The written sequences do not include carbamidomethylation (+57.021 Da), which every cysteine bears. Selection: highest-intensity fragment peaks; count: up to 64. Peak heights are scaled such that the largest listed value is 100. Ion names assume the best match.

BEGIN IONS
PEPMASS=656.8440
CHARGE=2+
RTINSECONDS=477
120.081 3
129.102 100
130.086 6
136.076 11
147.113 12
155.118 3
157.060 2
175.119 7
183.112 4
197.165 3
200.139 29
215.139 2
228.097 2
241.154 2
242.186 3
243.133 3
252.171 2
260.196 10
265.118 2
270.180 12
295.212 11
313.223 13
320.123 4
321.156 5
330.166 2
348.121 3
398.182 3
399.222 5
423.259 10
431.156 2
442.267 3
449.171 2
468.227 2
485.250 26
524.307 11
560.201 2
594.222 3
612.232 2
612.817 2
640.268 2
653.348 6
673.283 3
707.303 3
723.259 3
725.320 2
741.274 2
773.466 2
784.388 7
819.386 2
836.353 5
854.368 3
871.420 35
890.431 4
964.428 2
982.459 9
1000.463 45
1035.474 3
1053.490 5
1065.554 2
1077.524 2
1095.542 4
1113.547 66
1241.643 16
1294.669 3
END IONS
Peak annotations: y(1) (147.113), y(2) (260.196), y(3) (423.259), y(4) (524.307), y(5) (653.348), y(6) (784.388), y(7) (871.420), y(8) (1000.463), y(9) (1113.547), y(10) (1241.643), b(2) (200.139), b(3) (313.223), b(4) (442.267), b(8) (890.431), b(9) (1053.490), y(1)-18 (129.102), y(1)-17 (130.086), y(2)-18 (242.186), y(8)-18 (982.459), y(9)-18 (1095.542), y(10)-17(2+) (612.817), b(2)-17 (183.112), b(3)-18 (295.212), b(9)-18 (1035.474), internal LE-28 (215.139), internal LE (243.133), internal TY (265.118), internal LES (330.166), internal ESM (348.121), internal SMET (449.171), Imm-Y (136.076)
Possible identities: {"AKLESMETYLK": "99%"}
PTMs: none
Intensity explained: 78%
Bonds covered: 10 of 10
Residues whose order the peaks leave open: none

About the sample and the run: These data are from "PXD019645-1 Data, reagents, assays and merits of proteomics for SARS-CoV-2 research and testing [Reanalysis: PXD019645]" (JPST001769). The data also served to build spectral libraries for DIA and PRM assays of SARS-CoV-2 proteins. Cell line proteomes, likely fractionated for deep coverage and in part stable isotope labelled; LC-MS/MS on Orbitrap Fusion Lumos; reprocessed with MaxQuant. Digested with trypsin. Spectra from Orbitrap Fusion Lumos.